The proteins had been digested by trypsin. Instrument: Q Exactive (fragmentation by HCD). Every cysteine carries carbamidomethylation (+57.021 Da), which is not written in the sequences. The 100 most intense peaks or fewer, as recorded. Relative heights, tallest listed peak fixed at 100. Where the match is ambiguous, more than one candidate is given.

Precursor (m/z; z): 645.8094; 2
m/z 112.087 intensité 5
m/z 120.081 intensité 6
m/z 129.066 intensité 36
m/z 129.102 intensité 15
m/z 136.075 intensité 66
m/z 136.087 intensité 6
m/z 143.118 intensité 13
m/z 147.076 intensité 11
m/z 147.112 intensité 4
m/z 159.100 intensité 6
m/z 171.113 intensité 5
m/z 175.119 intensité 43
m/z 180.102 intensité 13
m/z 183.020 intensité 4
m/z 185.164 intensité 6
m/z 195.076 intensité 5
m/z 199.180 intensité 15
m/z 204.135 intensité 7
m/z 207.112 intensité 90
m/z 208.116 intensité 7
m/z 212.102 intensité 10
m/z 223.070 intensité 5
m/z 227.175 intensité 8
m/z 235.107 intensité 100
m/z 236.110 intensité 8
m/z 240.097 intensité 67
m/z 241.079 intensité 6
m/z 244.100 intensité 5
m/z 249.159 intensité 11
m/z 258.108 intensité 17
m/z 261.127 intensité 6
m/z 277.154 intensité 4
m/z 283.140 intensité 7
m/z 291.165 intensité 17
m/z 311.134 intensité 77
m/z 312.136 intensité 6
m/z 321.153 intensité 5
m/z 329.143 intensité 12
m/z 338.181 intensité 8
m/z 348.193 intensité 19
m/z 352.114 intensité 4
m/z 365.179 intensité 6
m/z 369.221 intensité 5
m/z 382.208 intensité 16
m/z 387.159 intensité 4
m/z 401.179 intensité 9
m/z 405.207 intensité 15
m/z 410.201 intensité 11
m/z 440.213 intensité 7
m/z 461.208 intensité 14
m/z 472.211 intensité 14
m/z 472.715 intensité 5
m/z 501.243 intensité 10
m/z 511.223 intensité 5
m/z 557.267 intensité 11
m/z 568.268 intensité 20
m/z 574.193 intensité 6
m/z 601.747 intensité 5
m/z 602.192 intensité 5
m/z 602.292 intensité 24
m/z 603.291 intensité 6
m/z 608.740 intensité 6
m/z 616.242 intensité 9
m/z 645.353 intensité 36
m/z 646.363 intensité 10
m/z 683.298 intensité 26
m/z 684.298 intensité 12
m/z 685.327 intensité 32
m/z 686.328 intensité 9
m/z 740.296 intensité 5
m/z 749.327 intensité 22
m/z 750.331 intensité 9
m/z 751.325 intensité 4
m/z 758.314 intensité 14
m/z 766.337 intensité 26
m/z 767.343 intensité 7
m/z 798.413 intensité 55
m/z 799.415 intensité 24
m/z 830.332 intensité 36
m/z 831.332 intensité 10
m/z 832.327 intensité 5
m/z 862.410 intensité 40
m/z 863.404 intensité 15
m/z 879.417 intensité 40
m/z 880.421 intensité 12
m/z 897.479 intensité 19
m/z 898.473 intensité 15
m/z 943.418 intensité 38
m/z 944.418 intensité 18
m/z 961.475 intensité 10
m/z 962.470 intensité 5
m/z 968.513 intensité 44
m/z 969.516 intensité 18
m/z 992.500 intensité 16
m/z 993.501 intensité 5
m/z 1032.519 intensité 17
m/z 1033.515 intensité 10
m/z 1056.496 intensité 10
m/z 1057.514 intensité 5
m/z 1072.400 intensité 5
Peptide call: AYILM[+15.9949]DYNSGK
Certainty: 99%
Elemental formula: C57H87N13O19S | Error: +6.2 ppm | Share of listed intensity explained: 39% | Bonds covered: 9 of 10 | Residues whose order the peaks leave open: A1-Y2
Ion assignments:
y1: 147.112
y2: 204.135
y3: 291.165
y4: 405.207
y5: 568.268
y6: 683.298
y7: 830.332
y8: 943.418
y8^2+: 472.211
y9: 1056.496
b2: 235.107
b3: 348.193
y1-H2O: 129.102
y7-CH4SO: 766.337
y8-CH4SO: 879.417
y8-CH4SO^2+: 440.213
y9-CH4SO: 992.500
a2: 207.112
imm(Y): 136.075
a2 M+1: 208.116
b2 M+1: 236.110
y8^2+ M+1: 472.715
y6 M+1: 684.298
y7-CH4SO M+1: 767.343
y7 M+1: 831.332
y8-CH4SO M+1: 880.421
y8 M+1: 944.418
y9-CH4SO M+1: 993.501